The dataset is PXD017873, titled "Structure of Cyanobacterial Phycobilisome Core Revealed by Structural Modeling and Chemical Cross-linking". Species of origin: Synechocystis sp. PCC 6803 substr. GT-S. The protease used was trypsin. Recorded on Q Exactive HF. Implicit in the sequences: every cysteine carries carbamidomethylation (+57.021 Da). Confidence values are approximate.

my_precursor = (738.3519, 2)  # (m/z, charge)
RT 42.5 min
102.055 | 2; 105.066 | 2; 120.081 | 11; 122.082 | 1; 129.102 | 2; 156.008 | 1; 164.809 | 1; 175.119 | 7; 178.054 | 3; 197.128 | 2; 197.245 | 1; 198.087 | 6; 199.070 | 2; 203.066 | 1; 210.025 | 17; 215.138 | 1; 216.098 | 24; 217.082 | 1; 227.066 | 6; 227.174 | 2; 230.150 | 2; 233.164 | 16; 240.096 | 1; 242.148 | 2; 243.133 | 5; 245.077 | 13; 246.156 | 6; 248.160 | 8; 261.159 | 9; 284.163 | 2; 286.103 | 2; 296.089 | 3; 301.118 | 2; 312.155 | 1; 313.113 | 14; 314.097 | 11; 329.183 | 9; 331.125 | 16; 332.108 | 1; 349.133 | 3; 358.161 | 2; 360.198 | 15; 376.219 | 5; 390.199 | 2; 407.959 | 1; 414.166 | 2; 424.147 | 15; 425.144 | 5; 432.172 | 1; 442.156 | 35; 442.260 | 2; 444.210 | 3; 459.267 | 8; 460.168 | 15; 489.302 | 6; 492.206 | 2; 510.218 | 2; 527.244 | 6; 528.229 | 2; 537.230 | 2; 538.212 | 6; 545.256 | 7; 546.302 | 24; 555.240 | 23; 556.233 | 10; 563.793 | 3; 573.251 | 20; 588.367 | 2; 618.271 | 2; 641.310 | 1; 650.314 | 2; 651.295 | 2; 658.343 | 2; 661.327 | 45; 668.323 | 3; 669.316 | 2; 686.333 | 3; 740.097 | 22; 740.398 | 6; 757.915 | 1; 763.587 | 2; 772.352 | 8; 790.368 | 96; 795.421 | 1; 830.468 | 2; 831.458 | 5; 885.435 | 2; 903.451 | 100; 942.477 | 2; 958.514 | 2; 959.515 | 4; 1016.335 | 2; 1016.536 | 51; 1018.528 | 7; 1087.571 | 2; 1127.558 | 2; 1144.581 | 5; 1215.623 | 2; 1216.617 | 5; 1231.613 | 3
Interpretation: EDSQLLEDSVNAR
Confidence: very strong, 99%
Mods: none
Calculated mass: 1474.6900 Da
Error: -0.5 ppm
Species: Synechocystis sp.
Observed mass: 1474.689 Da
Annotation: 903.451 y8, 790.368 y7, 1016.536 y9, 661.327 y6, 442.156 b4-H2O, 216.098 int. SQ, 546.302 y5, 555.240 b5-H2O, 573.251 b5, 331.125 int. DSQ, 360.198 y3, 460.168 b4, 313.113 int. DSQ-H2O, 245.077 b2, 314.097 b3-H2O, 329.183 int. SQL, 772.352 y7-H2O, 459.267 y4, 545.256 a5, 175.119 y1, 246.156 y2, 227.066 b2-H2O, 198.087 int. SQ-H2O, 243.133 int. LE, 686.333 b6, 563.793 y10-H2O++, 444.210 int. DSQL, 668.323 b6-H2O, 242.148 int. QL, 358.161 int. LED, 885.435 y8-H2O, 102.055 a1, 658.343 a6, 227.174 int. LL, 1127.558 y10-NH3, 217.082 a2, 215.138 int. LE-CO, 432.172 a4, 203.066 int. DS, 332.108 b3
Probable co-eluting peptide: FLEQQNQVLQTK (2+, m/z 738.40): 248.160 y2, 261.159 b2, 376.219 y3, 390.199 b3, 489.302 y4, 588.367 y5, 830.468 y7, 1215.623 y10